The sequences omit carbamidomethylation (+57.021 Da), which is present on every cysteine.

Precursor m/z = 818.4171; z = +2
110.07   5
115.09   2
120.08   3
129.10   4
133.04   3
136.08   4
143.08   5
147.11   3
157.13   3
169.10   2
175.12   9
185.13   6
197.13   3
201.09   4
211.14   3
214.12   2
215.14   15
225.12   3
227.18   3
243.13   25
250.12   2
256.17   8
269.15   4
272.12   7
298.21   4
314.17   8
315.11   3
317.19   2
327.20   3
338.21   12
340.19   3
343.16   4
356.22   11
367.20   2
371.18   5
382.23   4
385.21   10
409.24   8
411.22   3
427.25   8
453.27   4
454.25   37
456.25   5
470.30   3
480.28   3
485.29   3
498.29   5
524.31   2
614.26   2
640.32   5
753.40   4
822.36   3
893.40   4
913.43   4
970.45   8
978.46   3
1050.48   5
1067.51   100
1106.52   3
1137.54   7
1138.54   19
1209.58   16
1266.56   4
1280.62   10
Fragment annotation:
175.12: y1+ +R
317.19: y3+ +AA
454.25: y4+ +H
640.32: y6+ +AD
753.40: y7+ +L
913.43: y8+ +C
970.45: y9+ +G
1067.51: y10+ +P
1138.54: y11+ +A
1209.58: y12+ +A
1280.62: y13+ +A
243.13: b2+ +EL
356.22: b3+ +L
427.25: b4+ +A
498.29: b5+ +A
1050.48: y10-NH3+
225.12: b2-H2O+
338.21: b3-H2O+
409.24: b4-H2O+
480.28: b5-H2O+
215.14: a2+
470.30: a5+
115.09: internal AA-CO
143.08: internal AA
157.13: internal LA-CO
169.10: internal AP
185.13: internal LA
214.12: internal AAA
227.18: internal LL
256.17: internal LAA
315.11: internal PGC
327.20: internal LAAA
614.26: internal PGCLAD
110.07: immonium H
133.04: immonium C(cam)
Best candidate: ELLAAAPGCLADHAAR
Estimated probability: 0.99
Modifications: only the fixed ones
Calculated mass: 1634.8199 Da
Precursor error: -0.1 ppm
Bonds covered: 12 of 15
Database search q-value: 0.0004
Precursor neutral mass: 1634.820 Da
Stretches of unproven order: E1-L2, A11-D12

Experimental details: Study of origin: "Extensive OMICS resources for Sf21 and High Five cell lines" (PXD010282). The study's record names Spodoptera frugiperda and Trichoplusia ni. Digestion enzyme: trypsin. The software merged each recognised isotope cluster into one peak at charge 1.